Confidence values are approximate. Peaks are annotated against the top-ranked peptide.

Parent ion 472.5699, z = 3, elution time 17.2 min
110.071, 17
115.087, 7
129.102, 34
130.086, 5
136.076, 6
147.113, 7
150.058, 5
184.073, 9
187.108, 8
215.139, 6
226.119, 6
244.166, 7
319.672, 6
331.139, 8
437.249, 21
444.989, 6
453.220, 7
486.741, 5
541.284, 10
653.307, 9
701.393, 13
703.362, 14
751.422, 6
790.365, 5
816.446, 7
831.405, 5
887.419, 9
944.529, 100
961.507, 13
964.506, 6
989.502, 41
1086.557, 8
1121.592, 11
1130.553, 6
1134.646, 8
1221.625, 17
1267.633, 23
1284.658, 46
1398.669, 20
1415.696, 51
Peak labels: y1 +M at 150.058; y5 at 653.307; y6 +H at 790.365; y7 +P at 887.419; y9 +SR at 1130.553; b8-NH3 at 989.502; b9-NH3 at 1086.557; precursor at 1415.696; H immonium at 110.071; Y immonium at 136.076
Sequences that fit:
1) RESRPHSRPYM, probability 0.99
Modified residues: none
Precursor mass error: -0.7 ppm
Share of listed intensity explained: 26%
Bond coverage: 5 of 10
Taxon: Homo sapiens
Precursor neutral mass: 1414.688 Da

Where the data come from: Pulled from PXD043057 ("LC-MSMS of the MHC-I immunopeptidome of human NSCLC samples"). The sample was obtained from Homo sapiens. Sample details: material: lung tumor tissue; clinical group: non-small cell lung carcinoma; extract: MHC class I immunoprecipitation (W6/32), eluted peptides. No protease digestion was performed before the peptides were measured. The instrument in this experiment was orbitrap.